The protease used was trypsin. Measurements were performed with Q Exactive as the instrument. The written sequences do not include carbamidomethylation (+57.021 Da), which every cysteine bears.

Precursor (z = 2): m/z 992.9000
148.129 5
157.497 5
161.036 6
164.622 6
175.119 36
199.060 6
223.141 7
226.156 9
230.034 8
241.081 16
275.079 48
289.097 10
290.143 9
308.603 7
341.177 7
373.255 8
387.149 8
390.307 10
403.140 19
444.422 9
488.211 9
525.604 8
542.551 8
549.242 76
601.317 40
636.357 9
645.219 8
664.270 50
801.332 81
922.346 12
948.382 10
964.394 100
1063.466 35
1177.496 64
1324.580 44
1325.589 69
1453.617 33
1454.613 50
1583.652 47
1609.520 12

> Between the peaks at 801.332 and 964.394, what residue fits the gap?
The interval measures 163.062 and matches tyrosine (Y), residue mass 163.063.

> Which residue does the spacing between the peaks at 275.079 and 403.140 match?
The step is 128.061; glutamine (Q) has residue mass 128.059 and matches it.

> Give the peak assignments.
175.119 y1 +R | 290.143 y2 +D | 549.242 y4 +CV | 664.270 y5 +D | 801.332 y6 +H | 964.394 y7 +Y | 1063.466 y8 +V | 1177.496 y9 +N | 1324.580 y10 +F | 1453.617 y11 +E | 275.079 b2 +NC | 403.140 b3 +Q | 922.346 b7 | 289.097 int CQ | 387.149 int QEE | 1325.589 y10+i | 1454.613 y11+i

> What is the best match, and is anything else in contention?
NCQEEFNVYHDCVDR
Posterior probability: 99%

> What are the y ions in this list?
y1, y2, y4, y5, y6, y7, y8, y9, y10 and y11.

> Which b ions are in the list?
b2, b3 and b7.